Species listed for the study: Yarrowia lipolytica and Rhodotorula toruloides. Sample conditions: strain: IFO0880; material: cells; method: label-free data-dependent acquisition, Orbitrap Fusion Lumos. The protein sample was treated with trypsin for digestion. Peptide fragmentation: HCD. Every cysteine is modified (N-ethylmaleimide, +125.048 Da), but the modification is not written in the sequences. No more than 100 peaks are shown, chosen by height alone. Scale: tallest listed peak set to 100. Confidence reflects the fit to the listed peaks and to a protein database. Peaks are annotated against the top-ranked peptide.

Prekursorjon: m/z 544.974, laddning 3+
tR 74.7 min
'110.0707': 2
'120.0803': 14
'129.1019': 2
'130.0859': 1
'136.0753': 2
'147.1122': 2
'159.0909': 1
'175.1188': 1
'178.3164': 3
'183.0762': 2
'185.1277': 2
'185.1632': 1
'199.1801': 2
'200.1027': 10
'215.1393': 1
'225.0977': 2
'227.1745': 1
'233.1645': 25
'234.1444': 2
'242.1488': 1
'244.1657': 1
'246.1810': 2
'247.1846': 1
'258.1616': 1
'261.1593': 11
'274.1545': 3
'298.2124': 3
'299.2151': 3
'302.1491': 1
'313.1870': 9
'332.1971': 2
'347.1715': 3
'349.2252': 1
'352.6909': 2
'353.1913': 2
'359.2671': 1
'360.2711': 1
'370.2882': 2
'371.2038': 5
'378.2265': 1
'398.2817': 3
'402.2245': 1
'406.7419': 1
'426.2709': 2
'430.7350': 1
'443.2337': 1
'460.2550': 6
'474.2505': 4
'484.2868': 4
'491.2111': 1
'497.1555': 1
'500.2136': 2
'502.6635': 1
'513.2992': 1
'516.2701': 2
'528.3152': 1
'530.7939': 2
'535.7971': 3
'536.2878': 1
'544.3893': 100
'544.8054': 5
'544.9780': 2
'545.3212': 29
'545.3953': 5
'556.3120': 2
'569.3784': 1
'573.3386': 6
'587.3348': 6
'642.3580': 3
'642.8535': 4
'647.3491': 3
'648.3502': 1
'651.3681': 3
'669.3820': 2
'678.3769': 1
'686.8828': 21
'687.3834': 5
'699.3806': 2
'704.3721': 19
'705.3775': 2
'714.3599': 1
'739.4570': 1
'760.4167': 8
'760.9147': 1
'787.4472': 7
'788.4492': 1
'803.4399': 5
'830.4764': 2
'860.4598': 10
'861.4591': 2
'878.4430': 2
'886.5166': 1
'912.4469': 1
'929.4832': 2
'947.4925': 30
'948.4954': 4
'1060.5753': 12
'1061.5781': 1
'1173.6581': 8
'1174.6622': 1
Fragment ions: 147.1122 [y1 +K]; 234.1444 [y2 +S]; 371.2038 [y3 +H]; 484.2868 [y4 +L]; 647.3491 [y5 +Y]; 704.3721 [y6 +G]; 352.6909 [y6 2+]; 803.4399 [y7 +V]; 402.2245 [y7 2+]; 860.4598 [y8 +G]; 430.7350 [y8 2+]; 947.4925 [y9 +S]; 474.2505 [y9 2+]; 1060.5753 [y10 +I]; 530.7939 [y10 2+]; 1173.6581 [y11 +L]; 587.3348 [y11 2+]; 651.3681 [y12 2+ +Q]; 686.8828 [y13 2+ +A]; 760.4167 [y14 2+ +F]; 261.1593 [b2 +LF]; 332.1971 [b3 +A]; 460.2550 [b4 +Q]; 573.3386 [b5 +L]; 830.4764 [b8 +ISG]; 129.1019 [y1-H2O]; 130.0859 [y1-NH3]; 353.1913 [y3-H2O]; 929.4832 [y9-H2O]; 642.3580 [y12-H2O 2+]; 642.8535 [y12-NH3 2+]; 556.3120 [b5-NH3]; 233.1645 [a2]; 544.9780 [prec 3+]; 199.1801 [int(LI-CO)]; 200.1027 [int(AQ)]; 225.0977 [int(HS)]; 227.1745 [int(LI)]; 242.1488 [int(QL)]; 313.1870 [int(AQL)]; 347.1715 [int(FAQ)]; 426.2709 [int(AQLI)]; 110.0707 [immonium H]; 120.0803 [immonium F]; 136.0753 [immonium Y]; 648.3502 [y5 13C]; 687.3834 [y13 2+ 13C]; 705.3775 [y6 13C]; 760.9147 [y14 2+ 13C]; 861.4591 [y8 13C]; 948.4954 [y9 13C]; 1061.5781 [y10 13C]; 1174.6622 [y11 13C]
First choice: LFAQLISGVGYLHSK - 99%
PTMs: none | Formula: C77H121N19O20 | Theoretical neutral mass: 1631.9035 Da | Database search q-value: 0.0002 | Measured neutral mass: 1631.900 Da